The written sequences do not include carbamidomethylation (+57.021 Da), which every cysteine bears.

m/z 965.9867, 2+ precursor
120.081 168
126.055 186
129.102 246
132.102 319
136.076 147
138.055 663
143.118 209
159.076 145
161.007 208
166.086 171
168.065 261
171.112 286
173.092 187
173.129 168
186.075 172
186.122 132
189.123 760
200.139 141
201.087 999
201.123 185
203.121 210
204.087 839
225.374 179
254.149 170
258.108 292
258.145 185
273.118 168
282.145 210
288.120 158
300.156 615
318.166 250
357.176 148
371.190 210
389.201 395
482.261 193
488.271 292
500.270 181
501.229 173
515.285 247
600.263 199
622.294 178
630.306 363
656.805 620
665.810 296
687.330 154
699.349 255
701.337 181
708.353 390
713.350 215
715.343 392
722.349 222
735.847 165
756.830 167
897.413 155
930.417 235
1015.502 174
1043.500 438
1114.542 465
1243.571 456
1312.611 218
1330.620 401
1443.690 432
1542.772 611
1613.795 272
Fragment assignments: y(1)+ = 132.102 | y(2)+ = 189.123 | y(3)+ = 318.166 | y(4)+ = 389.201 | y(5)+ = 488.271 | b(2)+ = 171.112 | b(5)+ = 515.285 | b(6)+ = 630.306 | b(7)+ = 687.330 | b(9)+ = 930.417 | b(10)+ = 1043.500 | b(11)+ = 1114.542 | b(12)+ = 1243.571 | b(12)++ = 622.294 | b(13)+ = 1330.620 | b(13)++ = 665.810 | b(14)+ = 1443.690 | b(14)++ = 722.349 | b(15)+ = 1542.772 | b(16)+ = 1613.795 | y(3)-H2O+ = 300.156 | y(4)-H2O+ = 371.190 | b(13)-H2O+ = 1312.611 | b(13)-H2O++ = 656.805 | b(14)-H2O++ = 713.350 | a(2)+ = 143.118 | a(10)+ = 1015.502 | internal AE-CO = 173.092 | internal SL-CO = 173.129 | internal GK = 186.122 | internal AE = 201.087 | internal SL = 201.123 | internal AEG = 258.108 | internal AES = 288.120 | internal ENI = 357.176
Call: LGKDTN(deam)GENIAESLVAEGL [0.98]
Mods: deamidation on N6
Formula: C81H135N21O33
Theoretical neutral mass: 1929.9531 Da
Precursor mass error: +3.0 ppm
Matched intensity: 63%
Backbone bonds with an ion: 14 of 18

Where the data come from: Organism: Homo sapiens. Recorded for this sample: strain: HEK 293T; extract: chymotrypsin digest. Digestion of the proteins employed chymotrypsin. Which instrument and fragmentation? Q Exactive and HCD.